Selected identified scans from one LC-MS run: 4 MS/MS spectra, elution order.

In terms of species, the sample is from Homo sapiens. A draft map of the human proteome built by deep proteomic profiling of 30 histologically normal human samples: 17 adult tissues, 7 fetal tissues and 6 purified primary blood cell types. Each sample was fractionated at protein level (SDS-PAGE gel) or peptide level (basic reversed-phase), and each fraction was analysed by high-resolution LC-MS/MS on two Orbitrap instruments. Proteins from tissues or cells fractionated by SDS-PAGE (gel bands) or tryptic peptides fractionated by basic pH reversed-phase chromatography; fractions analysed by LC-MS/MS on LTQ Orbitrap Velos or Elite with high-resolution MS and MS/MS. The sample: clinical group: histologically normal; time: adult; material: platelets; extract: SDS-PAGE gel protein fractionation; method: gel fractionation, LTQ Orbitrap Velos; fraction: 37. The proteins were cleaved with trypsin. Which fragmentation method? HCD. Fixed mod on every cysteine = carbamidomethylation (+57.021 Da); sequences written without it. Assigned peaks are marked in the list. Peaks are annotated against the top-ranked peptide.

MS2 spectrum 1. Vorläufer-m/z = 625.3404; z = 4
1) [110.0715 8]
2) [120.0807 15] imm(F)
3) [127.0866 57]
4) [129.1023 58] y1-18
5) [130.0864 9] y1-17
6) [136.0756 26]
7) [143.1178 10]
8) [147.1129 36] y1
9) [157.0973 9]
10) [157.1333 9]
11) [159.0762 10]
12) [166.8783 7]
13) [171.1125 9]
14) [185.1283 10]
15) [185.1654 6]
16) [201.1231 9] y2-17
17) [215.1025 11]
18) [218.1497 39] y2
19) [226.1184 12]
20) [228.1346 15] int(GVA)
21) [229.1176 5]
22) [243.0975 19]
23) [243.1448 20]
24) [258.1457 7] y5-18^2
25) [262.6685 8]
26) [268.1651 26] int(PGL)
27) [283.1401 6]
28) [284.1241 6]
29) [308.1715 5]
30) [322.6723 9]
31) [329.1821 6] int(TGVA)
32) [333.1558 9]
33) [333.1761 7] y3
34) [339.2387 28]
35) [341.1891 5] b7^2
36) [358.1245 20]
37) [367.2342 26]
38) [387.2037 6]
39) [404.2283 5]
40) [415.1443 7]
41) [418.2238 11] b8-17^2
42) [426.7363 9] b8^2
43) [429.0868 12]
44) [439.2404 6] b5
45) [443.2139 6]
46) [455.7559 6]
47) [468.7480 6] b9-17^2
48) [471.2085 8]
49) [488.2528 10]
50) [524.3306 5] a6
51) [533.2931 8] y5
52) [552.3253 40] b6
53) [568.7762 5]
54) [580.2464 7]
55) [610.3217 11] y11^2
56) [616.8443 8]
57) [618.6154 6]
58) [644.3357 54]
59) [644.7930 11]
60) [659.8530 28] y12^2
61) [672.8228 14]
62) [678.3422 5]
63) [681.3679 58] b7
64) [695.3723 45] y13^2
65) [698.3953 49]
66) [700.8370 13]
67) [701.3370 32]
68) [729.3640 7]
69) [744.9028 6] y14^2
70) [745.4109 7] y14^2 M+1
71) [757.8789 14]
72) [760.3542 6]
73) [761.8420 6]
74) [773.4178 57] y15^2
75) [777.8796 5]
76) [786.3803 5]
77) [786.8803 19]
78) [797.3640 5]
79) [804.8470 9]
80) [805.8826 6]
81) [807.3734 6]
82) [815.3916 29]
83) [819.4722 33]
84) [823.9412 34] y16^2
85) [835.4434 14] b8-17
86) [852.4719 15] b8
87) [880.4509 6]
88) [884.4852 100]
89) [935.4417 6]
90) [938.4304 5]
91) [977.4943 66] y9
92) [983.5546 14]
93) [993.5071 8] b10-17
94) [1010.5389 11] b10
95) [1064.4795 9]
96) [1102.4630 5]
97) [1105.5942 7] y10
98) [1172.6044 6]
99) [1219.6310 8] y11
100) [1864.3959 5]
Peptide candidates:
- ARGPGLEK[+43.0058]TGVAVNKPAEFTVDAK (confidence 99%)
Formula: C109H180N32O35; Backbone bonds with an ion: 15 of 23; Source protein: Filamin-A (FLNA, P21333); Residues: 677-700; Organism: Homo sapiens; Measured neutral mass: 2497.332 Da; Residues whose order the peaks leave open: A1-G5, P16-F19, T20-V21

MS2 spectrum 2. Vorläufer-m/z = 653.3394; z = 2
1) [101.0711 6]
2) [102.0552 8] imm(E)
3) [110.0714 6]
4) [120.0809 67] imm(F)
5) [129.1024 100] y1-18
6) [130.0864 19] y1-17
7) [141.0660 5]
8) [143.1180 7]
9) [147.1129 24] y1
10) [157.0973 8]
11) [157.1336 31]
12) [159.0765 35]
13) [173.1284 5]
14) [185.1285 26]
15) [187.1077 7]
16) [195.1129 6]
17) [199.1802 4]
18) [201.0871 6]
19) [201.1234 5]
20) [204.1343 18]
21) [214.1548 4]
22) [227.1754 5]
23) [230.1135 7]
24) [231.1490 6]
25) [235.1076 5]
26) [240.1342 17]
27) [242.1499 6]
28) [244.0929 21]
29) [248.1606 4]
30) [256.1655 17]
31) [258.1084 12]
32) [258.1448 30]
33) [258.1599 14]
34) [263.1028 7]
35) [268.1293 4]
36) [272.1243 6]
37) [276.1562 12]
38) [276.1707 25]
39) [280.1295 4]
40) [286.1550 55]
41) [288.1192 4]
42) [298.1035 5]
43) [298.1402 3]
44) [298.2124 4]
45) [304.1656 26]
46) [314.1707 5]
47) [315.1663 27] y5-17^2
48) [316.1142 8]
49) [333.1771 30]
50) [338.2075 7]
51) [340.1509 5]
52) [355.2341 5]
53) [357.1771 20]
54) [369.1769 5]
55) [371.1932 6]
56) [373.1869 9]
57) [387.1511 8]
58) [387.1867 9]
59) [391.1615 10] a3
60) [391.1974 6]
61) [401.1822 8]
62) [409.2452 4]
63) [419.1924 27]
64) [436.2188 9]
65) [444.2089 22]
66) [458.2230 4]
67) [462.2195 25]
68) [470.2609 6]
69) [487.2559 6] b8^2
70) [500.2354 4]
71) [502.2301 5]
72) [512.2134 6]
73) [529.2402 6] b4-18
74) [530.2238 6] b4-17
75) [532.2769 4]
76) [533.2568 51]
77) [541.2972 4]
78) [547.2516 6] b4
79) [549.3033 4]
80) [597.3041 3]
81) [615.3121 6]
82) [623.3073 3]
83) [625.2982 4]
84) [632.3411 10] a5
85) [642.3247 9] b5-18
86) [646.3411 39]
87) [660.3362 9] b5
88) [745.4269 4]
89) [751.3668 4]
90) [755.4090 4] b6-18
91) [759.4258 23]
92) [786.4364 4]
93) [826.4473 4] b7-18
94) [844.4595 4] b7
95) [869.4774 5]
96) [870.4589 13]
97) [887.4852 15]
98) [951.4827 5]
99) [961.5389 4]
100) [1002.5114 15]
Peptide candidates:
- [+42.0106]-NFDKILAEWK (confidence 90%)
Formula: C62H92N14O17; Backbone bonds with an ion: 5 of 9; Measured neutral mass: 1304.664 Da; Residues whose order the peaks leave open: N1-K4, L6-A7

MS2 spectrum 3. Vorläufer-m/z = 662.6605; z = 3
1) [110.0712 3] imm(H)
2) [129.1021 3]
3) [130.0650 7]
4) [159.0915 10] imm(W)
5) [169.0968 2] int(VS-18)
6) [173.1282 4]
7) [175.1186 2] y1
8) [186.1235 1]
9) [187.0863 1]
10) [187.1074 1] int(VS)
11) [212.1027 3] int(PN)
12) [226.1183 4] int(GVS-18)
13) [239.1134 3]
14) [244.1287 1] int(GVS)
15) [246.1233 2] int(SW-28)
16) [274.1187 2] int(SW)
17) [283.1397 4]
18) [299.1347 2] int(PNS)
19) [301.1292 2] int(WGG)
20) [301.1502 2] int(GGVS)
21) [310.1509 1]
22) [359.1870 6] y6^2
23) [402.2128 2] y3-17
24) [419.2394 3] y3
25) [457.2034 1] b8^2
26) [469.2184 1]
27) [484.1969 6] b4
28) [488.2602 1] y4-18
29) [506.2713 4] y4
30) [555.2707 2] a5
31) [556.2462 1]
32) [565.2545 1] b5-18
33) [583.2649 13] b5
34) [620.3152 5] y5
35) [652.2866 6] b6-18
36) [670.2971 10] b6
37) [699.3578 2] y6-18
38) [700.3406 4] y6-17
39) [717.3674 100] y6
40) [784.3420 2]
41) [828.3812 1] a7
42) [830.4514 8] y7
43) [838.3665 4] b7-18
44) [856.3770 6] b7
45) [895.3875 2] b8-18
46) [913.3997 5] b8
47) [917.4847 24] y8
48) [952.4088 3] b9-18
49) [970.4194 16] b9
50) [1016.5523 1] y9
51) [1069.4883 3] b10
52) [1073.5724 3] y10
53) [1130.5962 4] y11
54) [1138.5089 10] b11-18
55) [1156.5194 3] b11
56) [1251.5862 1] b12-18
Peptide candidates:
- [+43.0058]-HTAMVSWGGVSIPNSPFR (confidence 99%)
Formula: C88H132N26O25S; Backbone bonds with an ion: 13 of 17; Source protein: Filamin-A (FLNA, P21333); Residues: 743-760; Organism: Homo sapiens; Measured neutral mass: 1984.960 Da; Residues whose order the peaks leave open: H1-M4, P16-F17

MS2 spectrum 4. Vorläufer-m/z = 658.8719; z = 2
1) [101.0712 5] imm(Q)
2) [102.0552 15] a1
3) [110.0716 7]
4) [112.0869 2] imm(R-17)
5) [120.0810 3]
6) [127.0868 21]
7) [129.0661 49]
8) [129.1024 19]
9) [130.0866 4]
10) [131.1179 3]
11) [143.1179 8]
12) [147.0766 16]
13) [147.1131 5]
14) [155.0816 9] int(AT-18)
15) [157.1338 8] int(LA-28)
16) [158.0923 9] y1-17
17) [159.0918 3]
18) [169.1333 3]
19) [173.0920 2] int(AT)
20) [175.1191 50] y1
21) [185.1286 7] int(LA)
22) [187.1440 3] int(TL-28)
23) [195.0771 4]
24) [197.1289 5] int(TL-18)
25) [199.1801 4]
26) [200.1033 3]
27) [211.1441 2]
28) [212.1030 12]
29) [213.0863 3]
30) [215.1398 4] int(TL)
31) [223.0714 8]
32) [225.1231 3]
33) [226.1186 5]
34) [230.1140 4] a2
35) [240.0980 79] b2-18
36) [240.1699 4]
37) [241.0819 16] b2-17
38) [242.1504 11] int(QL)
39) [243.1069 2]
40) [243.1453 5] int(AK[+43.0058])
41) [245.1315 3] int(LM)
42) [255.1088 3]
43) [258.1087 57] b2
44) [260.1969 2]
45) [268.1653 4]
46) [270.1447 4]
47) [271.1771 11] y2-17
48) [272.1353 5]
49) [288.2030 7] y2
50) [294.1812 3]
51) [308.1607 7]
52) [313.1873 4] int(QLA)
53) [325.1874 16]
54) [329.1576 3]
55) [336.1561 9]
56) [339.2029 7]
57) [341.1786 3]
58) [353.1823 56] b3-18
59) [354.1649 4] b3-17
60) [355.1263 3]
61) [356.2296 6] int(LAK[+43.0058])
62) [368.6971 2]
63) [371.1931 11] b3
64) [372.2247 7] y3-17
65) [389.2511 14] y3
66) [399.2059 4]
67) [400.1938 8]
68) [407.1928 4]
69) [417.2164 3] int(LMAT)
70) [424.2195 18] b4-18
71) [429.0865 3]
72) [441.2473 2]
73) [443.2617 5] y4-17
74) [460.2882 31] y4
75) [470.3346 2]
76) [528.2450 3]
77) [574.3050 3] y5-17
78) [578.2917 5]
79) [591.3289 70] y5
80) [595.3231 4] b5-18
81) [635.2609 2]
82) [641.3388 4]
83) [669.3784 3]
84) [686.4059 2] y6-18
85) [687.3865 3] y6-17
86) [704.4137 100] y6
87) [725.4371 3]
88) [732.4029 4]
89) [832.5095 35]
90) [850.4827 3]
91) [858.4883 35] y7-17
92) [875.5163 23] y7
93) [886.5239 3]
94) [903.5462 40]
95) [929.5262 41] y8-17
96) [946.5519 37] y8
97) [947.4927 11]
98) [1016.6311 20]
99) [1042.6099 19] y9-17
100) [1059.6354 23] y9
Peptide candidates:
- EQLAK[+43.0058]LMATLR (confidence 99%)
Formula: C56H101N17O17S; Backbone bonds with an ion: 9 of 10; Source protein: Myosin-9 (MYH9, P35579); Residues: 652-662; Organism: Homo sapiens; Measured neutral mass: 1315.729 Da; Residues whose order the peaks leave open: E1-Q2